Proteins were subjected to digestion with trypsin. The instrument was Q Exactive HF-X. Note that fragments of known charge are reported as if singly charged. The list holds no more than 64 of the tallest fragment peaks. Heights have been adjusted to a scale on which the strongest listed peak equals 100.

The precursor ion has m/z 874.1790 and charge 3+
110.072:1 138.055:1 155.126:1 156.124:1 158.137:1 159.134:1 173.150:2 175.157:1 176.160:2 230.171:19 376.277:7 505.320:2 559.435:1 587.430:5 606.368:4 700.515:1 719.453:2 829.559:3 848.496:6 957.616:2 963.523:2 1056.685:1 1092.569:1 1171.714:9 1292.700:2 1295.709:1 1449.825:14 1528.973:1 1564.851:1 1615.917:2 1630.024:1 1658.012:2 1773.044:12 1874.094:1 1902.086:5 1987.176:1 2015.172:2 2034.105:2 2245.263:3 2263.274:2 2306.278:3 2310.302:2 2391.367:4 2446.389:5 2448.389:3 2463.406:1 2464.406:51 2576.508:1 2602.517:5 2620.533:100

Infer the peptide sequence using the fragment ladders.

For precursor m/z 874.1790 and charge 3+: neutral mass 2619.515 Da.

Here is the y series, read from the C-terminus and starting from water plus a proton (19.018):
y1 376.277: +357.259 = K(+229.16)
y2 505.320: +129.043 = E
y3 606.368: +101.048 = T
y4 719.453: +113.085 = L/I
y5 848.496: +129.043 = E
y6 963.523: +115.027 = D
y7 1092.569: +129.046 = E
y8 1449.825: +357.256 = K(+229.16)
y9 1564.851: +115.026 = D
y? 2034.105: +469.254 = a stretch that the mass alone does not identify
Whole peptide (MH+) minus the last y ion: 586.42 = K(+229.16) with the terminal +229.16

b ions: N-terminus first, starting mass one proton (1.007):
b1 587.430: +586.423 = K(+229.16) with the terminal +229.16
b2 700.515: +113.085 = L/I
b3 829.559: +129.044 = E
b4 957.616: +128.057 = Q
b5 1056.685: +99.069 = V
b6 1171.714: +115.029 = D
b7 1528.973: +357.259 = K(+229.16)
b8 1658.012: +129.039 = E
b9 1773.044: +115.032 = D
b10 1902.086: +129.042 = E
b11 2015.172: +113.086 = L/I
b13 2245.263: +230.091 = a gap that could be E + T, or M + V
Subtracting water and the last b ion from MH+: 357.25 = K(+229.16)

The peptide [TMT6plex]-K[TMT6plex]IEQVDK[TMT6plex]EDEITEK[TMT6plex] is the match, with a theoretical mass of 2619.514 Da. The steps do not tell L from I, so the letters chosen there are not shown by the ladders.

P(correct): 0.99
What each peak is:
2620.53	p
230.17	whole tag
1449.83	y8
1773.04	b9
1171.71	b6
376.28	y1
848.50	y5
1902.09	b10
587.43	b1
606.37	y3
829.56	b3
2245.26	b13
719.45	y4
957.62	b4
505.32	y2
2034.11	y13
2015.17	b11
963.52	y6
1658.01	b8
1528.97	b7
1564.85	y9
700.52	b2
1056.69	b5
1092.57	y7
1630.02	a8
1987.18	a11
1874.09	a10
559.44	a1